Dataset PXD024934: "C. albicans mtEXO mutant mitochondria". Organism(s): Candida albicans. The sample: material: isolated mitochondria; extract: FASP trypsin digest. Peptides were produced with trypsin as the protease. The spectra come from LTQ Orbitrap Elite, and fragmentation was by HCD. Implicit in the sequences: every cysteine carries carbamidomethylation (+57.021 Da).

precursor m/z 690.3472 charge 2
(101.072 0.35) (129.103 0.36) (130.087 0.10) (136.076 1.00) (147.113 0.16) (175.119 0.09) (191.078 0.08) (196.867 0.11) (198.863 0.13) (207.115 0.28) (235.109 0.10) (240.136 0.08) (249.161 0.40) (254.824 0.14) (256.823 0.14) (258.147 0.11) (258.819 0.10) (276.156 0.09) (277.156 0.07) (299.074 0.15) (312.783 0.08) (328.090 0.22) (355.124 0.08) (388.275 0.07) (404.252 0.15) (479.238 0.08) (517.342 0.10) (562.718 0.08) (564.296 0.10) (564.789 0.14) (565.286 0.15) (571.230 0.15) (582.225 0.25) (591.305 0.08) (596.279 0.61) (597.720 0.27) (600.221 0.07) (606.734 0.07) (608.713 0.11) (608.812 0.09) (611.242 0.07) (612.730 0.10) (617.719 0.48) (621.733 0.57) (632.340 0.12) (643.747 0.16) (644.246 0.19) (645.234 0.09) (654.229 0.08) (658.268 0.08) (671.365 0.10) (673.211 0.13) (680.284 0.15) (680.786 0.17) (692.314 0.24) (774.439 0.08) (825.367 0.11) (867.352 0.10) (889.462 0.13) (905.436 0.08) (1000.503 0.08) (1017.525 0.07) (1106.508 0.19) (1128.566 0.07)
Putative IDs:
  YAQQDQELKEK | firm
Modified residues: none
Monoisotopic mass: 1378.6729 Da
Mass error: +5.1 ppm
Share of listed intensity explained: 35%
Backbone bonds with an ion: 9 of 10
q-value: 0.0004
From protein: Endoplasmic reticulum chaperone BIP (KAR2, A0A1D8PG96)
Residues whose order the peaks leave open: Q6-E7
Assigned peaks: {"136.076": "immonium Y", "129.103": "y(1)-H2O", "101.072": "immonium Q", "207.115": "a(2)", "147.113": "y(1)", "565.286": "y(9)-NH3^2+ isotope", "404.252": "y(3)", "564.789": "y(9)-NH3^2+", "889.462": "y(7)", "258.147": "y(2)-H2O", "130.087": "y(1)-NH3", "235.109": "b(2)", "564.296": "y(9)-H2O^2+", "517.342": "y(4)", "608.812": "y(10)^2+", "276.156": "y(2)", "1000.503": "y(8)-NH3", "774.439": "y(6)", "1017.525": "y(8)", "1128.566": "y(9)-NH3"}